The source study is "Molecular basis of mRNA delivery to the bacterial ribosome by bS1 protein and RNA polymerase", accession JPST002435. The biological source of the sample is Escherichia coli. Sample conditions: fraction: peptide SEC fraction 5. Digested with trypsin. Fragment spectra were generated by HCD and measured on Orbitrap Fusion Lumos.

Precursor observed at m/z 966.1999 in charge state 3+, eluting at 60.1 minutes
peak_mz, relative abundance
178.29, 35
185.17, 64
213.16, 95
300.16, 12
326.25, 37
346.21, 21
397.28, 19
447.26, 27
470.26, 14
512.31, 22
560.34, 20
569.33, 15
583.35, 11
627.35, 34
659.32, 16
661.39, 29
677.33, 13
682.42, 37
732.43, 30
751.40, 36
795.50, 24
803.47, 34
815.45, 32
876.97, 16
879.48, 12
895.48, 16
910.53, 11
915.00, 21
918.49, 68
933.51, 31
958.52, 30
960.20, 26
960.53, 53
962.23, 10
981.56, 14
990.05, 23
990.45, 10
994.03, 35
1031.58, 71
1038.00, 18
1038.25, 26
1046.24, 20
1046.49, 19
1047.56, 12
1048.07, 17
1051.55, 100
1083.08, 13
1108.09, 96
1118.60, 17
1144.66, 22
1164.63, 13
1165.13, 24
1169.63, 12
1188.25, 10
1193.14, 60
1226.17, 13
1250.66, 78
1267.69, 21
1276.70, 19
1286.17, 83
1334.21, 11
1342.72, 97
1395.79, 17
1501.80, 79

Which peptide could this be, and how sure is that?
#1 LVLADGLIDASAQKPEMIIDAATLTGAAK [0.99]

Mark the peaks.
1051.55 y21 2+, 1342.72 y27 2+, 1108.09 y22 2+, 213.16 b2, 1286.17 y26 2+, 1501.80 y15, 1250.66 y25 2+, 1031.58 y11, 918.49 y10, 185.17 a2, 1193.14 y24 2+, 960.53 p-NH3 3+, 326.25 b3, 682.42 b7, 751.40 y15 2+, 994.03 y20 2+, 803.47 y9, 815.45 y16 2+, 933.51 b18 2+, 958.52 y19 2+, 732.43 y8, 661.39 y7, 447.26 y5, 960.20 p-H2O 3+, 1165.13 y23 2+ M+1, 795.50 b8, 990.05 b19 2+, 512.31 b5, 1144.66 y12, 1267.69 b13, 346.21 y4, 915.00 y18 2+, 560.34 y6, 397.28 b4, 1118.60 b22 2+, 1048.07 b20 2+ M+1, 1395.79 b14, 895.48 y27 3+, 876.97 b17 2+, 569.33 b6, 981.56 b10, 1164.63 y23 2+, 1083.08 b21 2+, 879.48 y17 2+, 300.16 int. LAD, 1047.56 b20 2+, 1334.21 y27-NH3 2+, 910.53 b9